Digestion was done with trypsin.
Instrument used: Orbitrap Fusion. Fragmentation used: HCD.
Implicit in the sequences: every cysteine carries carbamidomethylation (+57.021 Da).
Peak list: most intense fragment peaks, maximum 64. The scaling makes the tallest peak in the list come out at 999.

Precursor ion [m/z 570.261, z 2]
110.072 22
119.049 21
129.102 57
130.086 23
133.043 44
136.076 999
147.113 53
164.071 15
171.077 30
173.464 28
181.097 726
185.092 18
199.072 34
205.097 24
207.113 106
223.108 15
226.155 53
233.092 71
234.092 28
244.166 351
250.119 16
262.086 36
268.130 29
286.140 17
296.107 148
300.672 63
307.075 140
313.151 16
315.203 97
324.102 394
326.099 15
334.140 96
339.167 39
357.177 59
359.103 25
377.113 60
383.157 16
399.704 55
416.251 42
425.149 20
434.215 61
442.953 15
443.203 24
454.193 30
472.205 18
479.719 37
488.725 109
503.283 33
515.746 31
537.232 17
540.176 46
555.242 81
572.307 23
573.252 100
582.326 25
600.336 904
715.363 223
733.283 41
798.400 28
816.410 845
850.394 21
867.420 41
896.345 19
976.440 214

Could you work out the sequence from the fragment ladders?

With a charge of 2+, the precursor at m/z 570.261 amounts to 1138.507 Da as a neutral molecule.

y series | from C-terminus | start H2O + H+ (19.018):
y1 147.113: +128.095 = K
y2 244.166: +97.053 = P
y3 315.203: +71.037 = A
y4 416.251: +101.048 = T
y5 503.283: +87.032 = S
y6 600.336: +97.053 = P
y7 715.363: +115.027 = D
y8 816.410: +101.047 = T
y9 976.440: +160.030 = C(+57.02)
From the last y ion to the intact peptide (MH+): 163.07 = Y

b ladder from the N-terminus, baseline proton = 1.007:
b2 324.102: +323.095 = a gap (could be C(+57.02) + Y, in either order)
b3 425.149: +101.047 = T
b4 540.176: +115.027 = D
b 896.345: +356.169 = a gap, not read here
The gap from the last b ion to the whole peptide (MH+, less water) is 225.16, which corresponds to a gap (could be K + P, in either order)

The spectrum matches YCTDPSTAPK, whose calculated mass is 1138.496 Da.

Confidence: 0.90
Assigned peaks: 129.102 [y1-H2O], 130.086 [y1-NH3], 133.043 [Imm-C(cam)], 136.076 [Imm-Y], 147.113 [y1], 185.092 [internal PS], 226.155 [y2-H2O], 234.092 [internal CT-CO], 244.166 [y2], 262.086 [internal CT], 268.130 [internal PST-H2O], 286.140 [internal PST], 296.107 [a2], 300.672 [y6++], 315.203 [y3], 324.102 [b2], 357.177 [internal PSTA], 359.103 [internal CTD-H2O], 377.113 [internal CTD], 399.704 [y8-H2O++], 416.251 [y4], 425.149 [b3], 479.719 [y9-H2O++], 488.725 [y9++], 503.283 [y5], 540.176 [b4], 582.326 [y6-H2O], 600.336 [y6], 715.363 [y7], 798.400 [y8-H2O], 816.410 [y8], 896.345 [b8], 976.440 [y9]